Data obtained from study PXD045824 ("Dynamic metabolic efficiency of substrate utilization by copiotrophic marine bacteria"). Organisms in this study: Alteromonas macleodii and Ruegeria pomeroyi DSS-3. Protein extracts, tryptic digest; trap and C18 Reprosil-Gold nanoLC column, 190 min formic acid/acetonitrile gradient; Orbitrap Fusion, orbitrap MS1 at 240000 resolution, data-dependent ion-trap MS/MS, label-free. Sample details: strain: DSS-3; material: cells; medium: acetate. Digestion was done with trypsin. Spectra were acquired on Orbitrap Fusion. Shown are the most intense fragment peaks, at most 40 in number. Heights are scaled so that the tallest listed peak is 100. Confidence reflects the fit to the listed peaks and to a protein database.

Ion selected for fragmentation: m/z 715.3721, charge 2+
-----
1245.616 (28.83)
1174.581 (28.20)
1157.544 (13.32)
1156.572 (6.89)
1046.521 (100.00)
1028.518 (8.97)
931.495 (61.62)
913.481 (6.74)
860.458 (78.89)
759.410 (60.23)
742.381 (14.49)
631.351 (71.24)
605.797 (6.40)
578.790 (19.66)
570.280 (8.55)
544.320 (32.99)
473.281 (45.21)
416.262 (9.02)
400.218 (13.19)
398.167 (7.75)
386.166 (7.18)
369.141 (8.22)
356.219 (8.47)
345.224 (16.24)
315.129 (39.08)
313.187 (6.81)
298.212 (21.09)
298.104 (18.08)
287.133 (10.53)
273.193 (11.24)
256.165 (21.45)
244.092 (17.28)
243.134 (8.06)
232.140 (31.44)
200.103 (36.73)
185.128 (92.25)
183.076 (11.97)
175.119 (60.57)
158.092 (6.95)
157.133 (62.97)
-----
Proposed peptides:
1. ALAQDATQSAGALGR [0.99]
Modified residues: none; Formula: C58H100N20O22; Calculated mass: 1428.7321 Da; Precursor error: -1.7 ppm; Explained intensity: 89%; Bonds covered: 13 of 14; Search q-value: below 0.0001; From protein: Transcriptional regulator, AsnC family (SPO1368, Q5LTP5); Taxon: Ruegeria pomeroyi; Measured neutral mass: 1428.730 Da; Order taken from the database: A1-L2
Labelled peaks:
175.119 → y1
232.140 → y2
345.224 → y3
416.262 → y4
473.281 → y5
544.320 → y6
631.351 → y7
759.410 → y8
860.458 → y9
931.495 → y10
1046.521 → y11
1174.581 → y12
1245.616 → y13
185.128 → b2
256.165 → b3
158.092 → y1-NH3
742.381 → y8-NH3
913.481 → y10-H2O
1028.518 → y11-H2O
1156.572 → y12-H2O
1157.544 → y12-NH3
578.790 → y12-H2O++
157.133 → a2
200.103 → int(AQ)
244.092 → int(QD)
287.133 → int(QSA)
313.187 → int(LAQ)
315.129 → int(AQD)
386.166 → int(AQDA)